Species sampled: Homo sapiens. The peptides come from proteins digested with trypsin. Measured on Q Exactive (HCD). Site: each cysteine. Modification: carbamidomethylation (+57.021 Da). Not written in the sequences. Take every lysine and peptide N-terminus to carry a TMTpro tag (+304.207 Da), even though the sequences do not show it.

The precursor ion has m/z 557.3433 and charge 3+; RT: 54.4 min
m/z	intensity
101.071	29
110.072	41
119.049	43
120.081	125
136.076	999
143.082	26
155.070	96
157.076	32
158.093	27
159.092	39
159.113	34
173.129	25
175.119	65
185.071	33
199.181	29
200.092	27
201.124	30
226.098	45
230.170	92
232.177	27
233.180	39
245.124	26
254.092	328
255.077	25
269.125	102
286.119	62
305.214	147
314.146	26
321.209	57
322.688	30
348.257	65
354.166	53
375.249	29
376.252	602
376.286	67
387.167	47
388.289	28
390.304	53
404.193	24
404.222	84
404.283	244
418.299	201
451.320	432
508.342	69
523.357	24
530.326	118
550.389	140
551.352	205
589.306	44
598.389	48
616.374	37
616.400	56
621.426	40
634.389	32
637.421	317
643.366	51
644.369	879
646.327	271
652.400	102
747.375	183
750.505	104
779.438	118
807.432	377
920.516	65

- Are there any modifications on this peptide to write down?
  None to report.

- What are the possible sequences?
  - APGNYLISVK: 99%

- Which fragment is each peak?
  136.076  imm(Y)
173.129  int. IS-CO
201.124  int. IS
269.125  int. PGN
305.214  cleaved tag
348.257  a1
376.252  b1
451.320  y1
530.326  b3
550.389  y2
616.374  a4
637.421  y3
644.369  b4
750.505  y4
779.438  a5
807.432  b5
920.516  b6

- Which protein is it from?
  Filamin-B (FLNB, O75369), residues 2446 to 2455.